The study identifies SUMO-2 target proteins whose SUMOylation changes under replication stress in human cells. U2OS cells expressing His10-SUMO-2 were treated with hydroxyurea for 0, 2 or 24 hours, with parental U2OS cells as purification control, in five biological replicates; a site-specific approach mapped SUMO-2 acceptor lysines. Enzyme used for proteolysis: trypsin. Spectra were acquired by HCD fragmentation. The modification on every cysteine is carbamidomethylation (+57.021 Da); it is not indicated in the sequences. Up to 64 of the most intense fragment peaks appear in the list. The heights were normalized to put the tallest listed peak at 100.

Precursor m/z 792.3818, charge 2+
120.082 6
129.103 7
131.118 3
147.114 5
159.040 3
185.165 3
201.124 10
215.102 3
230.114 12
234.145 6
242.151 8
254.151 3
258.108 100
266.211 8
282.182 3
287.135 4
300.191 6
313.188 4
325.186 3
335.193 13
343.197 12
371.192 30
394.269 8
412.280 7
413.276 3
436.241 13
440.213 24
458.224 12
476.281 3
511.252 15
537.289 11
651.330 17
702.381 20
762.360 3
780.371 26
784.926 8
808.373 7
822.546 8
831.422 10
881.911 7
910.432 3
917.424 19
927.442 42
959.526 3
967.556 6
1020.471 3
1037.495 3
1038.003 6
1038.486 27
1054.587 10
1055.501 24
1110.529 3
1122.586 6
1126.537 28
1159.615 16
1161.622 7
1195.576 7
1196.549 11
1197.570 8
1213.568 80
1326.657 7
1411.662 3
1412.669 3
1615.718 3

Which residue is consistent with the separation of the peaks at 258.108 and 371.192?
The gap is 113.084, which matches leucine or isoleucine (L/I), residue mass 113.084.

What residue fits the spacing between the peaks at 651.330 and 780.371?
The distance between the peaks is 129.041, which fits the residue mass of glutamate (E), 129.043.

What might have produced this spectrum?
[+43.0058]-DVISAQFENTTTSK (secure, 99%)

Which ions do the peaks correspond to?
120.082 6 F immonium
129.103 7 y1-H2O
131.118 3 unknown
147.114 5 y1
159.040 3 b1
185.165 3 unknown
201.124 10 int. IS
215.102 3 unknown
230.114 12 a2
234.145 6 y2
242.151 8 unknown
254.151 3 unknown
258.108 100 b2
266.211 8 unknown
282.182 3 int. VIS-H2O
287.135 4 int. SAQ
300.191 6 int. VIS
313.188 4 unknown
325.186 3 unknown
335.193 13 y3
343.197 12 a3
371.192 30 b3
394.269 8 unknown
412.280 7 unknown
413.276 3 unknown
436.241 13 y4
440.213 24 b4-H2O
458.224 12 b4
476.281 3 unknown
511.252 15 b5-H2O
537.289 11 y5
651.330 17 y6
702.381 20 unknown
762.360 3 y7-H2O
780.371 26 y7
784.926 8 unknown
808.373 7 unknown
822.546 8 unknown
831.422 10 unknown
881.911 7 unknown
910.432 3 unknown
917.424 19 unknown
927.442 42 y8
959.526 3 unknown
967.556 6 unknown
1020.471 3 unknown
1037.495 3 y9-H2O
1038.003 6 unknown
1038.486 27 unknown
1054.587 10 unknown
1055.501 24 y9
1110.529 3 unknown
1122.586 6 unknown
1126.537 28 y10
1159.615 16 unknown
1161.622 7 unknown
1195.576 7 unknown
1196.549 11 y11-NH3
1197.570 8 unknown
1213.568 80 y11
1326.657 7 y12
1411.662 3 unknown
1412.669 3 unknown
1615.718 3 unknown

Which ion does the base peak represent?
What appears at m/z 258.108 is b2, namely the first 2 residues (DV), charge 1+.

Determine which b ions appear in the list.
b1, b2, b3 and b4.

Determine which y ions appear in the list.
y1, y2, y3, y4, y5, y6, y7, y8, y9, y10, y11 and y12.